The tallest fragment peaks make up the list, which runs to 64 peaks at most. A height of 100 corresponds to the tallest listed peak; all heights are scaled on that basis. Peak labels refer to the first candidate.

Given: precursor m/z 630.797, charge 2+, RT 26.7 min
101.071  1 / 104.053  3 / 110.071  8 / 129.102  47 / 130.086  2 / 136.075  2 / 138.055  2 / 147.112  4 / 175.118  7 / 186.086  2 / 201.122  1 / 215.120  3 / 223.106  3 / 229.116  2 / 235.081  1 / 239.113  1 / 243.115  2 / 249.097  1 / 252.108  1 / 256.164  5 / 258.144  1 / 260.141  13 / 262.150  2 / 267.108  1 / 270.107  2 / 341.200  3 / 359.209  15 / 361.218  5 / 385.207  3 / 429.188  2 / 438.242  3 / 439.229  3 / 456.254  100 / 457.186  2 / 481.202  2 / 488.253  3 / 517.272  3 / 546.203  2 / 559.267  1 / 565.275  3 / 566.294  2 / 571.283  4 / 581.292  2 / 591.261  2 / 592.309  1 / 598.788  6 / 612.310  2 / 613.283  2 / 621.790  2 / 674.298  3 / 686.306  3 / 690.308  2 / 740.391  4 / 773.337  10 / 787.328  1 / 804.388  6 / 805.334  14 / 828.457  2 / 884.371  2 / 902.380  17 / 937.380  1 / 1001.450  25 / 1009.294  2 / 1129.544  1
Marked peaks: y4+ 456.254, y9+ 1001.450, b8+ 902.380, b3+ 359.209, b7+ 805.334, b2+ 260.141, y7+ 773.337, y1+ 175.118, y5+ 571.283, y10++ 565.275, b3-H2O+ 341.200, y4-NH3+ 439.229, y4-H2O+ 438.242, b4+ 488.253, y6+ 686.306, Imm-M 104.053, b2-NH3+ 243.115, p-H2O++ 621.790, b6+ 690.308, b8-H2O+ 884.371, internal VE 229.116, y2+ 262.150, y10+ 1129.544, b7-H2O+ 787.328, internal VE-CO 201.122
What it could be: {"MKVESDDPPSR": "very strong"}
Modified residues: none
Chemical formula: C51H85N15O20S
Explained intensity: 63%

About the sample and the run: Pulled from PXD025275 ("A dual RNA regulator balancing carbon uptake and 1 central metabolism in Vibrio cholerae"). Sample species: Vibrio cholerae O1 biovar El Tor str. N16961. Anti-FLAG co-immunoprecipitation from mid-log LB cultures; SP3 cleanup, reduction, alkylation, trypsin digestion; nanoLC on Acclaim PepMap C18 (50 cm) coupled to Q Exactive Plus; Proteome Discoverer SequestHT search. Sample details: material: cell lysate immunoprecipitate; genotype: wild type with SPA-tagged vcdP over-expression plasmid; treatment: anti-FLAG pull-down; medium: LB; time: mid-log phase. For digestion, trypsin was used. The fragmentation method was HCD, and the measurements were made on Q Exactive Plus.